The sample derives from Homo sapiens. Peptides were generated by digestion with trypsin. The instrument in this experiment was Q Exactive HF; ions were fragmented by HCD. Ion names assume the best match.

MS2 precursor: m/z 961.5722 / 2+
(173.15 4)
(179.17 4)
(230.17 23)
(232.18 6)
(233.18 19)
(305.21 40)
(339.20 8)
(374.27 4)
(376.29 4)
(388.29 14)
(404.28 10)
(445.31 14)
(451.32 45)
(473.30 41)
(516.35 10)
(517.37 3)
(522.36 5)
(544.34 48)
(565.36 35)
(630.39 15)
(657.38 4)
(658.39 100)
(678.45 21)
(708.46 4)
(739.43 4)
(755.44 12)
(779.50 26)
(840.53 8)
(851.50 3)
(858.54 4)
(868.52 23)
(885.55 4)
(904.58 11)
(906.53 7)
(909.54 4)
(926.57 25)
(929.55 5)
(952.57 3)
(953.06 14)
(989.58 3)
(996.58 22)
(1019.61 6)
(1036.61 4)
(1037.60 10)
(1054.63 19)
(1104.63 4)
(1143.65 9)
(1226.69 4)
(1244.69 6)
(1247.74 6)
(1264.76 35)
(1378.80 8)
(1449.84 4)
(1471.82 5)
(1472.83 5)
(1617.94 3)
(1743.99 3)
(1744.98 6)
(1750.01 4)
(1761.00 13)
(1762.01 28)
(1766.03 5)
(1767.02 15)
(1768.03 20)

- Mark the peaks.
  451.32 is y_1; 565.36 is y_2; 678.45 is y_3; 779.50 is y_4; 926.57 is y_5; 1054.63 is y_6; 1264.76 is y_8; 1378.80 is y_9; 1449.84 is y_10; 473.30 is b_2; 544.34 is b_3; 658.39 is b_4; 755.44 is b_5; 868.52 is b_6; 996.58 is b_7; 1143.65 is b_8; 1244.69 is b_9; 1471.82 is b_11; 909.54 is y_5-NH3; 1036.61 is y_6-H2O; 1037.60 is y_6-NH3; 1247.74 is y_8-NH3; 851.50 is b_6-NH3; 1226.69 is b_9-H2O; 374.27 is a_1; 445.31 is a_2; 516.35 is a_3; 630.39 is a_4; 840.53 is a_6; 952.57 is parent-H2O 2+; 953.06 is parent-NH3 2+; 339.20 is internal PIQ; 305.21 is cleaved tag; 1472.83 is b_11 13C

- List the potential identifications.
  (tmtpro)-PAANPIQFTLNK(tmtpro), 99%

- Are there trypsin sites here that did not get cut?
  None present.

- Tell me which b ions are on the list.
  b2, b3, b4, b5, b6, b7, b8, b9 and b11.

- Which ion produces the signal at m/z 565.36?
  m/z 565.36 is y_2: the last 2 residues (NK), charge 1+.

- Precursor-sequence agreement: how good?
  Error in ppm: +0.8 (calculated m/z 961.5714).